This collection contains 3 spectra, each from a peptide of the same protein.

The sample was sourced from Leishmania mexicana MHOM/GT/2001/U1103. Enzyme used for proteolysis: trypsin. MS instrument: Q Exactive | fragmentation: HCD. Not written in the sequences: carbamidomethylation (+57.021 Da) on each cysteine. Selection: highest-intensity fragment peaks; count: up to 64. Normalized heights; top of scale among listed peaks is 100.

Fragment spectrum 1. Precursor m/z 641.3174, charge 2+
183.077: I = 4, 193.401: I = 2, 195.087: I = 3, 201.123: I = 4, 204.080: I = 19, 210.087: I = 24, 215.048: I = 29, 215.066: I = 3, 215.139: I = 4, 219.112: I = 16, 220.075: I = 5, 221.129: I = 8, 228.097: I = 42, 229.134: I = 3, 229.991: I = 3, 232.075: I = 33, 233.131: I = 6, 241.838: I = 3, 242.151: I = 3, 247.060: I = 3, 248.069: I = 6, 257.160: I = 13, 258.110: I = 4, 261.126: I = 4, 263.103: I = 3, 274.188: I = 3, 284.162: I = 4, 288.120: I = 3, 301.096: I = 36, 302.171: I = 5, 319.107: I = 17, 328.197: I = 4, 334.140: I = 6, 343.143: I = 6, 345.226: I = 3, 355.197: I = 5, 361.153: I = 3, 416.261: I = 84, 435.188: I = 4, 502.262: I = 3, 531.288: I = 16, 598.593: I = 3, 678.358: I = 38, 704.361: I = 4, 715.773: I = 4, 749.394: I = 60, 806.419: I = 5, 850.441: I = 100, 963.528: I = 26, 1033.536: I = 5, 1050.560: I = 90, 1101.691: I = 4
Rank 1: ACSLTAFDAAVR
Confidence: 0.99
Other candidates: nothing close
Annotated peaks: 201.12 is internal SL; 204.08 is a2; 215.14 is internal LT; 219.11 is internal AF; 220.08 is internal CS-CO; 232.08 is b2; 242.15 is internal AAV; 248.07 is internal CS; 257.16 is y2-NH3; 258.11 is internal DAA; 263.10 is internal FD; 274.19 is y2; 284.16 is internal SLT-H2O; 301.10 is b3-H2O; 302.17 is internal SLT; 319.11 is b3; 328.20 is y3-NH3; 334.14 is internal AFD; 343.14 is internal CSL-H2O; 345.23 is y3; 361.15 is internal CSL; 416.26 is y4; 435.19 is internal TAFD; 531.29 is y5; 678.36 is y6; 749.39 is y7; 850.44 is y8; 963.53 is y9; 1033.54 is y10-NH3; 1050.56 is y10

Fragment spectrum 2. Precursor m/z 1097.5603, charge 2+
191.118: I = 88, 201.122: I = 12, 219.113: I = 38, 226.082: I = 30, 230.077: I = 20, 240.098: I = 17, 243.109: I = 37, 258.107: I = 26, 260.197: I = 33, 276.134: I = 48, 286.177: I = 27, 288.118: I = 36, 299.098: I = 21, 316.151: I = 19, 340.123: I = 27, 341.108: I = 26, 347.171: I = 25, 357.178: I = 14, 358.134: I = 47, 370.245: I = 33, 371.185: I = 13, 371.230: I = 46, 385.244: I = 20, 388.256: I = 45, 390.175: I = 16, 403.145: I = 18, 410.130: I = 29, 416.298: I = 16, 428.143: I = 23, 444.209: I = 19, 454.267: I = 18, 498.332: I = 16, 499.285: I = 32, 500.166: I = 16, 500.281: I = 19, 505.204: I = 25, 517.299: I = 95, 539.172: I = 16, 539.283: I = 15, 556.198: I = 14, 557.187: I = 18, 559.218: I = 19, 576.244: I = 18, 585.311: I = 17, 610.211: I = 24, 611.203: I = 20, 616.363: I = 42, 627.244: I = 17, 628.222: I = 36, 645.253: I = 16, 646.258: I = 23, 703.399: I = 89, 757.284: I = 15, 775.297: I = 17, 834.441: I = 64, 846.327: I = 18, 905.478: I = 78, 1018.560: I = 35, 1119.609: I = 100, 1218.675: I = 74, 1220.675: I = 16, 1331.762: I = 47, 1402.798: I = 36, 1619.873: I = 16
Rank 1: AFQNDSEALVTLAMSVEQLK
Confidence: 0.99
Other candidates: nothing close
Annotated peaks: 191.12 is a2; 201.12 is internal VT; 219.11 is b2; 230.08 is internal ND; 240.10 is internal EQ-H2O; 243.11 is internal QN; 258.11 is internal EQ; 260.20 is y2; 276.13 is internal FQ; 286.18 is internal TLA; 288.12 is internal SEA; 316.15 is internal SVE; 347.17 is b3; 357.18 is internal VEQ; 358.13 is internal QND; 370.25 is y3-H2O; 371.23 is y3-NH3; 385.24 is internal ALVT; 388.26 is y3; 390.18 is internal FQN; 403.15 is internal DSEA; 444.21 is internal SVEQ; 499.29 is y4-H2O; 505.20 is internal FQND; 517.30 is y4; 559.22 is b5-NH3; 576.24 is b5; 616.36 is y5; 703.40 is y6; 775.30 is b7-NH3; 834.44 is y7; 846.33 is b8-NH3; 905.48 is y8; 1018.56 is y9; 1119.61 is y10; 1218.68 is y11; 1331.76 is y12; 1402.80 is y13

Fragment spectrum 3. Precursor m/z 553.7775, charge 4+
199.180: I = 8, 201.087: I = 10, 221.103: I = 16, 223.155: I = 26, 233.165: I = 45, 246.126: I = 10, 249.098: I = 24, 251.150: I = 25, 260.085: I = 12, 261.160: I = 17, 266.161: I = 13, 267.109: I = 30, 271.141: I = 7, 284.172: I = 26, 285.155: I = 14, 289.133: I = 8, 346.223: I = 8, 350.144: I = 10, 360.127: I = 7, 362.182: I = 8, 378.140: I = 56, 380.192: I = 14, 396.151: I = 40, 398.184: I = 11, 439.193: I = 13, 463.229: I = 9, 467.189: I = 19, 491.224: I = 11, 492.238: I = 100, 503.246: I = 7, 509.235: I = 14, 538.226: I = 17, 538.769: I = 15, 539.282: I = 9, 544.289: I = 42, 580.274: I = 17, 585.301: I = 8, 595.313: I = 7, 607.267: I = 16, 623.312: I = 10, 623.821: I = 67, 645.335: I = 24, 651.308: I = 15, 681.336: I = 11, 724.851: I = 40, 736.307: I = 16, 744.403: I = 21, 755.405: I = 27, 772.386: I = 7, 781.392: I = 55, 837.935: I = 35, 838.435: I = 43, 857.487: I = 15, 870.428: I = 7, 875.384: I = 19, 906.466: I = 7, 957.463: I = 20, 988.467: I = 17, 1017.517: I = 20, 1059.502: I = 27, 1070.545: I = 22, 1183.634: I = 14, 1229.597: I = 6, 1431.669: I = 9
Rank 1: AAEEHLLSDGLALREDWMR
Confidence: 0.99
Other candidates: nothing close
Annotated peaks: 260.09 is internal SDG; 289.13 is y2-NH3; 362.18 is internal EHL-H2O; 378.14 is internal EEH-H2O; 380.19 is internal EHL; 396.15 is internal EEH; 467.19 is internal AEEH; 492.24 is y3; 503.25 is y7²⁺; 509.24 is internal EEHL; 538.23 is b5; 538.77 is y8²⁺; 595.31 is y9²⁺; 607.27 is y4; 623.31 is a6; 623.82 is y10²⁺; 651.31 is b6; 681.34 is y11²⁺; 724.85 is y12²⁺; 736.31 is y5; 772.39 is y13-H2O²⁺; 781.39 is y13²⁺; 837.94 is y14²⁺; 838.44 is y14²⁺+i; 875.38 is y6-NH3; 906.47 is y15²⁺; 988.47 is y7-NH3; 1059.50 is y8-NH3; 1431.67 is y12-NH3

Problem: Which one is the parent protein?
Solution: Soluble NSF attachment protein, SNAP family protein (LMXM_02_0310, E9AJJ4).

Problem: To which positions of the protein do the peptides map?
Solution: AAEEHLLSDGLALREDWMR (275-293), AFQNDSEALVTLAMSVEQLK (327-346), ACSLTAFDAAVR (625-636).

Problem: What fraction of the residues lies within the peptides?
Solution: They cover 8% of the protein, 51 of its 669 residues.